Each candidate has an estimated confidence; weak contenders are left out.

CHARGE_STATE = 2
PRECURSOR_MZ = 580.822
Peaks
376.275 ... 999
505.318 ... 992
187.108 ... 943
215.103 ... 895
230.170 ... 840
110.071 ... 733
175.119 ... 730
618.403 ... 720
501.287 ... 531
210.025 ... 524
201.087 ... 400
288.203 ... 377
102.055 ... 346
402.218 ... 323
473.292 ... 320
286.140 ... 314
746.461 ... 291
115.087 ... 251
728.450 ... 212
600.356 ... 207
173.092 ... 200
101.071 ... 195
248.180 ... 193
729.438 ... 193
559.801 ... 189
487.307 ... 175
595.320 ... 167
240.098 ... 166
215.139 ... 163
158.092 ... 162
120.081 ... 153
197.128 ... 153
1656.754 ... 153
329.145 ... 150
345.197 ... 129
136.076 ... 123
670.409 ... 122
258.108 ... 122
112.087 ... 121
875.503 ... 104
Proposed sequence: DVAEQLEK[TMT6plex] (confidence 99%)
Elemental formula: C47[13C]4H86N11[15N]O18
Monoisotopic mass: 1159.6288 Da
Matched intensity: 59%
Protein: Dolichol-phosphate mannosyltransferase subunit 1 (DPM1, O60762)
Organism: Homo sapiens
What each peak is:
Imm-Q: 101.071
Imm-E: 102.055
int AE-CO: 173.092
a2+: 187.108
int AE: 201.087
b2+: 215.103
tag ion: 230.170
int EQ-H2O: 240.098
int EQ: 258.108
b3+: 286.140
int AEQ: 329.145
y1+: 376.275
y2-H2O+: 487.307
y2+: 505.318
y3+: 618.403
y4-H2O+: 728.450
y4-NH3+: 729.438
y4+: 746.461
y5+: 875.503

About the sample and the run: Biological source: Homo sapiens. Sample conditions: material: esophageal biopsy; multiplexed: Barrett's esophagus, paired adjacent normal and non-Barrett's control biopsies. The peptides result from digestion with trypsin. The instrument used was Q Exactive HF-X. Multiply charged fragments may be listed at their singly charged m/z, since the data were charge-deconvoluted.